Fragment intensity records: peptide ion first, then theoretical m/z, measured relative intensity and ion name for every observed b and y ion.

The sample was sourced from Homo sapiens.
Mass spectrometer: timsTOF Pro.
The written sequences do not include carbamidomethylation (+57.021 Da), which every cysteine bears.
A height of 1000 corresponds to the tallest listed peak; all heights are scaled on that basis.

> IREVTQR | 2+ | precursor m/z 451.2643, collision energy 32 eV
- 727.410		385 b6
- 632.336		400 y5
- 503.294		593 y4
- 498.303		496 b4
- 404.225		1000 y3
- 399.235		459 b3
- 303.178		511 y2

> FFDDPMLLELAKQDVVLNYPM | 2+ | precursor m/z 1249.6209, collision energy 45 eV
- 1292.623		393 b11
- 1277.656		247 y11
- 1221.586		407 b10
- 1206.619		267 y10
- 1108.502		300 b9
- 1078.524		860 y9
- 979.459		380 b8
- 950.465		553 y8
- 866.375		780 b7
- 835.438		433 y7
- 753.291		413 b6
- 736.370		447 y6
- 637.301		1000 y5
- 622.251		567 b5
- 525.198		733 b4
- 524.217		733 y4
- 410.174		767 y3
- 410.171		960 b3
- 247.111		713 y2

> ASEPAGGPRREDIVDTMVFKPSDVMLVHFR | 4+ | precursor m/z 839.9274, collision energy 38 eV
- 1278.132		70 b24++
- 1200.619		78 y10
- 1103.567		375 y9
- 1016.535		688 y8
- 1014.994		555 b19++
- 941.460		641 b18++
- 901.508		211 y7
- 853.449		664 y14++
- 802.439		570 y6
- 775.882		664 b15++
- 671.399		86 y5
- 664.861		797 y11++
- 600.813		1000 y10++
- 552.287		633 y9++
- 459.246		500 y3
- 401.723		688 y6++

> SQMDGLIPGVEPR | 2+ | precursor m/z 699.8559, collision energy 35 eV
- 1183.614		110 y11
- 1052.573		137 y10
- 937.547		384 y9
- 880.525		121 y8
- 767.441		178 y7
- 745.355		148 b7
- 654.357		1000 y6
- 632.271		186 b6
- 557.304		197 y5
- 519.187		27 b5
- 500.283		241 y4
- 462.165		159 b4
- 216.098		551 b2

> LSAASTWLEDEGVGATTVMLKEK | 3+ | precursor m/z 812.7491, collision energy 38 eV
- 1606.799		360 y15
- 1176.666		760 y11
- 1162.078		640 y22++
- 1145.567		328 b22++
- 1118.562		504 y21++
- 1077.597		376 y10
- 1074.510		464 b10
- 953.485		528 y17++
- 949.539		688 y8
- 803.903		696 y15++
- 747.443		472 y6
- 739.382		536 y14++
- 648.375		512 y5
- 539.302		768 y10++
- 343.198		1000 b4
- 272.160		632 b3

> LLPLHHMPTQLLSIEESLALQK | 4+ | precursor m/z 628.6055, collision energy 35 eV
- 1117.610		550 y10
- 917.494		530 y8
- 842.471		260 b7
- 788.451		620 y7
- 741.419		1000 b13++
- 659.409		750 y6
- 584.818		200 b10++
- 459.293		730 y4
- 421.739		530 b7++

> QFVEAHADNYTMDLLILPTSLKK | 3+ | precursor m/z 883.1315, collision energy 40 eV
- 1522.627		228 b13
- 1240.787		112 y11
- 1186.630		281 y21++
- 1125.760		362 y10
- 1012.677		152 y9
- 1012.448		214 b9
- 968.527		241 y17++
- 933.008		219 y16++
- 931.443		353 b16++
- 899.592		259 y8
- 818.359		245 b14++
- 786.508		174 y7
- 761.817		1000 b13++
- 673.424		741 y6
- 563.384		317 y10++
- 506.842		473 y9++
- 506.728		411 b9++
- 504.245		348 b4
- 475.324		156 y4
- 375.203		388 b3